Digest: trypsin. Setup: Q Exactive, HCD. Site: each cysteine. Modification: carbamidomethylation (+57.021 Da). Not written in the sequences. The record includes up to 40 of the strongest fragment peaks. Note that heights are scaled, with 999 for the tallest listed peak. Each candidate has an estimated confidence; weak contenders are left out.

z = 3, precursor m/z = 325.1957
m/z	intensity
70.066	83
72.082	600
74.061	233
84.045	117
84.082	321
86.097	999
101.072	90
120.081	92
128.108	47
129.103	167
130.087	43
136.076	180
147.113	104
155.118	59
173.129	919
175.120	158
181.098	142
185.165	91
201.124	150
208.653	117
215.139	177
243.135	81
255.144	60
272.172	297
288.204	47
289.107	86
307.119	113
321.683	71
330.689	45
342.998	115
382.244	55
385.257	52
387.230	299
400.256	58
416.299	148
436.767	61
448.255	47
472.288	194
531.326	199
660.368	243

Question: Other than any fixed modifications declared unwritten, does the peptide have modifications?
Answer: Nope.

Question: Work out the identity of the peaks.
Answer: 72.08 (immonium V), 74.06 (y1++), 84.05 (immonium E-H2O), 84.08 (immonium K-NH3), 86.10 (immonium L/I), 129.10 (y1-H2O), 130.09 (y1-NH3), 147.11 (y1), 173.13 (a2), 201.12 (b2), 208.65 (y3++), 215.14 (LE-CO internal), 243.14 (LE internal), 321.68 (y5-H2O++), 330.69 (y5++), 387.23 (y6++), 416.30 (y3), 436.77 (y7++), 531.33 (y4), 660.37 (y5)

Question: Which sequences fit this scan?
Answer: TVLEDIRK
Match confidence: 0.99